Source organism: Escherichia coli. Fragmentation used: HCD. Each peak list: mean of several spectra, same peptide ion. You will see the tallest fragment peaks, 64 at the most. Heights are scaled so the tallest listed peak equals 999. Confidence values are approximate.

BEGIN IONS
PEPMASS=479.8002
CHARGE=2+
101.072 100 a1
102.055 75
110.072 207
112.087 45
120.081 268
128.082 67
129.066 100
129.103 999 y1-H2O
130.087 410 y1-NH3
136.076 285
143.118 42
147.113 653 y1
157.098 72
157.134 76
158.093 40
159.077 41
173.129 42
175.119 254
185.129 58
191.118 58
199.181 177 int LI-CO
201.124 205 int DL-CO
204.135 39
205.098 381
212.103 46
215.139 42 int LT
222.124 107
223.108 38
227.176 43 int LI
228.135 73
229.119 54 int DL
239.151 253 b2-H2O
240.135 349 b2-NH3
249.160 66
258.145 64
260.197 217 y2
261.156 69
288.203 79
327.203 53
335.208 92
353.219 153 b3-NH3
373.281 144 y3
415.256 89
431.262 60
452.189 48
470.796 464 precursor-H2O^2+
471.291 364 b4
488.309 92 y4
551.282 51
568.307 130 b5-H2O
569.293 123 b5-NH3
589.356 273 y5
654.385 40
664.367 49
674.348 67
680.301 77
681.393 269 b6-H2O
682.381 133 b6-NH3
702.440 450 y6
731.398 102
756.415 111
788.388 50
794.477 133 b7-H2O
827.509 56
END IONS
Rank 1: QKLTDLIK
Match confidence: 99%
Mods: none
Intensity explained: 63%
Cleavages seen: 6 of 7
Source protein: Phage shock protein A (pspA, P0AFM6)
Position in protein: 95-102